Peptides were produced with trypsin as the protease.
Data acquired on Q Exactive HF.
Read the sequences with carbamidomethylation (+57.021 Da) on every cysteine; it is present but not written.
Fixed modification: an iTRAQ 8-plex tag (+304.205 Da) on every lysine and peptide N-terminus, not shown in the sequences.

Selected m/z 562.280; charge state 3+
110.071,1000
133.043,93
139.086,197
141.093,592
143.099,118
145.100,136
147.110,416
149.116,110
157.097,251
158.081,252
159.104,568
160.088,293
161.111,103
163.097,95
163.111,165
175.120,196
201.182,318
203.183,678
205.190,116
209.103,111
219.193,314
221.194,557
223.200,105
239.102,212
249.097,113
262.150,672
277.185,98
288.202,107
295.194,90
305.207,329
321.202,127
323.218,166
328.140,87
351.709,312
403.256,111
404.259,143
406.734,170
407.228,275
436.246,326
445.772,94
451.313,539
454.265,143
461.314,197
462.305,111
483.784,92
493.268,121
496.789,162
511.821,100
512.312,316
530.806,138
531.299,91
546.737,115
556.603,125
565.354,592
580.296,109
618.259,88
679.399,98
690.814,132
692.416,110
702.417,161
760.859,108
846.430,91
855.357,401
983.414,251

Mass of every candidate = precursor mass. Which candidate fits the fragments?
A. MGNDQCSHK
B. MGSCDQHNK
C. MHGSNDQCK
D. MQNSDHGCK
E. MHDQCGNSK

B; MGSCDQHNK. A count of matched b and y ions gives 3 for A, 9 for B, 2 for C, 2 for D and 2 for E.

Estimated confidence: confident
Fragment annotation: 451.313 = y1; 565.354 = y2; 702.417 = y3; 351.709 = y3²⁺; 436.246 = b1; 493.268 = b2; 580.296 = b3; 855.357 = b5; 983.414 = b6; 407.228 = y4-NH3²⁺; 556.603 = precursor-NH3³⁺; 110.071 = imm H; 133.043 = imm C(cam); 305.207 = cleaved tag